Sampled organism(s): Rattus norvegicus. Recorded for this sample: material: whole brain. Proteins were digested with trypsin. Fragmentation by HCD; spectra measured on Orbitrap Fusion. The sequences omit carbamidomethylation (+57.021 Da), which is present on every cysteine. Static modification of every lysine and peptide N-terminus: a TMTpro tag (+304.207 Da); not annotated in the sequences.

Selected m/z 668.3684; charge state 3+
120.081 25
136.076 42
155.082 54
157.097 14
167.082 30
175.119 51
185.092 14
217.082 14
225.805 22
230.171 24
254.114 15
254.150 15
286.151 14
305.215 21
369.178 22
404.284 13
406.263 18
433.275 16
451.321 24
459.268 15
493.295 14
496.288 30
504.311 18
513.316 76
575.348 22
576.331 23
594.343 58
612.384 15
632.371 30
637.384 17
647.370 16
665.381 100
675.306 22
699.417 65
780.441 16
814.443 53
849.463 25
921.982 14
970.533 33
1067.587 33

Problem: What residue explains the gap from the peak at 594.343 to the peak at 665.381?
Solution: The gap equals 71.038 and corresponds to alanine (A), which has a residue mass of 71.037.

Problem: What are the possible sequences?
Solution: TSTAPSSPGVDSVPLQR
Assignment confidence: 0.90

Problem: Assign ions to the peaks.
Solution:
155.082: int PG
157.097: int GV
167.082: int PS-H2O
175.119: y1
185.092: int PS
254.150: int PGV
286.151: y2-NH3
305.215: whole tag
369.178: int PSSP
406.263: b1
493.295: b2
496.288: y4-NH3
513.316: y4
576.331: b3-H2O
594.343: b3
612.384: y5
637.384: a4
647.370: b4-H2O
665.381: b4
699.417: y6
814.443: y7
849.463: b6
970.533: y9
1067.587: y10

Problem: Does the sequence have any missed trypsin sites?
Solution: It has none.

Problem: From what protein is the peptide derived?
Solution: Catenin delta 2 (Ctnnd2, F1M787), residues 452 to 468.

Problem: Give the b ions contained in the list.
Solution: b1, b2, b3, b4 and b6.